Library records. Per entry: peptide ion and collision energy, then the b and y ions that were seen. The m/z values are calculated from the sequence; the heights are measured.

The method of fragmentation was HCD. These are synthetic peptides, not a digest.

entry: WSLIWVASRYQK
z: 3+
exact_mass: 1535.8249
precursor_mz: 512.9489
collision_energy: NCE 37
mz: [147.113, 274.119, 376.706, 387.203, 426.240, 438.235, 500.287, 519.280, 575.822, 594.336, 675.880, 681.368, 686.366, 752.405, 851.473, 1037.553, 1150.637]
h: [160, 80, 40, 20, 90, 40, 60, 160, 50, 30, 40, 290, 20, 999, 679, 500, 60]
label: ["y_1", "b_2", "y_6²⁺", "b_3", "y_7²⁺", "y_3", "b_4", "y_8²⁺", "y_9²⁺", "y_4", "y_11²⁺", "y_5", "b_5", "y_6", "y_7", "y_8", "y_9"]

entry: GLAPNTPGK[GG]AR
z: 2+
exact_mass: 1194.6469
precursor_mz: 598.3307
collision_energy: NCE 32
mz: [171.113, 175.119, 242.150, 246.156, 321.688, 372.212, 429.233, 477.759, 513.278, 545.315, 554.293, 642.368, 743.416, 857.459, 954.512, 1025.549]
h: [270, 40, 80, 30, 70, 30, 10, 769, 180, 60, 20, 999, 290, 250, 629, 50]
label: ["b_2", "y_1", "b_3", "y_2", "y_5²⁺", "y_6²⁺", "y_7²⁺", "y_8²⁺", "y_9²⁺", "y_4", "b_6", "y_5", "y_6", "y_7", "y_8", "y_9"]

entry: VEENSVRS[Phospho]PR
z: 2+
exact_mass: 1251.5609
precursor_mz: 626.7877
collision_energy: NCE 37
mz: [175.119, 229.118, 272.172, 358.161, 814.405]
h: [200, 160, 999, 50, 70]
label: ["y_1", "b_2", "y_2", "b_3", "b_7"]

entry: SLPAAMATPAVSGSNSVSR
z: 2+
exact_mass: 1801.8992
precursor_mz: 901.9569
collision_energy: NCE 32
mz: [175.119, 201.123, 298.176, 369.213, 440.250, 530.773, 571.291, 581.297, 642.328, 706.348, 743.376, 793.380, 801.899, 892.448, 963.485, 1060.538, 1161.586, 1232.623, 1363.663, 1434.701, 1505.738, 1602.790]
h: [10, 20, 20, 30, 60, 20, 20, 10, 20, 40, 20, 140, 80, 50, 40, 999, 330, 270, 180, 70, 20, 20]
label: ["y_1", "b_2", "b_3", "b_4", "b_5", "y_11²⁺", "b_6", "y_12²⁺", "b_7", "y_7", "b_8", "y_8", "y_17²⁺", "y_9", "y_10", "y_11", "y_12", "y_13", "y_14", "y_15", "y_16", "y_17"]

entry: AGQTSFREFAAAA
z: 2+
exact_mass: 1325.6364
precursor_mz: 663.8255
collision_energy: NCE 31
mz: [129.066, 161.092, 232.129, 257.124, 303.166, 358.172, 374.690, 439.212, 441.727, 445.204, 450.235, 512.746, 548.265, 579.277, 583.783, 619.302, 735.378, 748.374, 877.416, 882.447, 969.479, 1024.485, 1070.526, 1095.522, 1166.559, 1237.596, 1255.607]
h: [200, 999, 210, 360, 80, 170, 10, 90, 20, 50, 20, 330, 759, 20, 320, 60, 120, 100, 200, 210, 340, 270, 410, 649, 729, 30, 20]
label: ["b_2", "y_2", "y_3", "b_3", "y_4", "b_4", "b_7²⁺", "b_8²⁺", "y_8²⁺", "b_5", "y_5", "b_9²⁺", "b_10²⁺", "y_6", "b_11²⁺", "b_12²⁺", "y_7", "b_7", "b_8", "y_8", "y_9", "b_9", "y_10", "b_10", "b_11", "b_12", "y_12"]

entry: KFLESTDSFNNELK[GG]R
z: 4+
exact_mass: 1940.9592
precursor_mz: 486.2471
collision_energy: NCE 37
mz: [175.119, 276.171, 389.255, 417.257, 444.238, 518.297, 530.341, 605.329, 659.383, 773.426, 821.404, 887.469, 1034.538]
h: [666, 145, 434, 637, 58, 290, 999, 174, 463, 666, 87, 753, 116]
label: ["y_1", "b_2", "b_3", "y_2", "y_6²⁺", "b_4", "y_3", "b_5", "y_4", "y_5", "b_7", "y_6", "y_7"]

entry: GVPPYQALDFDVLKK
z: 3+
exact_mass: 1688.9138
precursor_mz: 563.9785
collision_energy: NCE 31
mz: [147.113, 157.097, 244.184, 275.208, 301.697, 375.231, 388.292, 432.745, 487.360, 489.287, 588.835, 602.387, 670.366, 718.893, 749.456, 767.419, 864.483, 977.567, 1176.662, 1339.726]
h: [60, 140, 30, 90, 30, 160, 90, 50, 120, 20, 10, 160, 130, 240, 140, 999, 200, 30, 20, 10]
label: ["y_1", "b_2", "y_4²⁺", "y_2", "y_5²⁺", "y_6²⁺", "y_3", "y_7²⁺", "y_4", "y_8²⁺", "y_10²⁺", "y_5", "y_11²⁺", "y_12²⁺", "y_6", "y_13²⁺", "y_7", "y_8", "y_10", "y_11"]